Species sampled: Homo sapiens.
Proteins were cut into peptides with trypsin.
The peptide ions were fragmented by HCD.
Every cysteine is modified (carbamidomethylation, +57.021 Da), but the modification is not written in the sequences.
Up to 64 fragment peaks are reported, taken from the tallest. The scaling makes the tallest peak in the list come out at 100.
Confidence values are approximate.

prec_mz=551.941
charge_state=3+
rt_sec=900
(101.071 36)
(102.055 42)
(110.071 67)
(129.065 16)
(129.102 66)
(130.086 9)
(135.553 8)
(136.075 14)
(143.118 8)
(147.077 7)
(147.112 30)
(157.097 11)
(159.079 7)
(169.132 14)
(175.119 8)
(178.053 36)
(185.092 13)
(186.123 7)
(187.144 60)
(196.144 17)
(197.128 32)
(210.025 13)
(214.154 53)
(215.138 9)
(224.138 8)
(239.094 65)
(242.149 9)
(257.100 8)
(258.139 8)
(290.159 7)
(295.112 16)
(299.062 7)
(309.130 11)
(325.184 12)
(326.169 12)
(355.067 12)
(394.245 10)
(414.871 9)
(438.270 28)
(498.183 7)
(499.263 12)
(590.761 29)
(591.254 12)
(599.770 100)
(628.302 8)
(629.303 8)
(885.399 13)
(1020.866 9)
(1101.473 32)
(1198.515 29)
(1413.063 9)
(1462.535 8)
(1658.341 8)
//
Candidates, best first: {"QITIPSQ[Deamidated]EQEHSQK": "98%"}
Molecular formula: C69H112N20O27
Measured neutral mass: 1652.801 Da
Order taken from the database: Q1-I2, T3-I4, S6-Q7, E8-Q9, H11-Q13
Peak assignments:
ion	m/z
a1	101.071
imm(E)	102.055
imm(H)	110.071
y1-H2O	129.102
y1-NH3	130.086
y1	147.112
internal-PS-CO	157.097
internal-PS	185.092
internal-IT-CO	187.144
internal-IT-H2O	197.128
a2	214.154
internal-IT	215.138
b2-H2O	224.138
b2	242.149
y2-NH3	258.139
b3-H2O	325.184
b3-NH3	326.169
b4-H2O	438.270
y4	499.263
y10-H2O++	590.761
y10-NH3++	591.254
y10++	599.770
y5	628.302
y7	885.399
y9	1101.473
y10	1198.515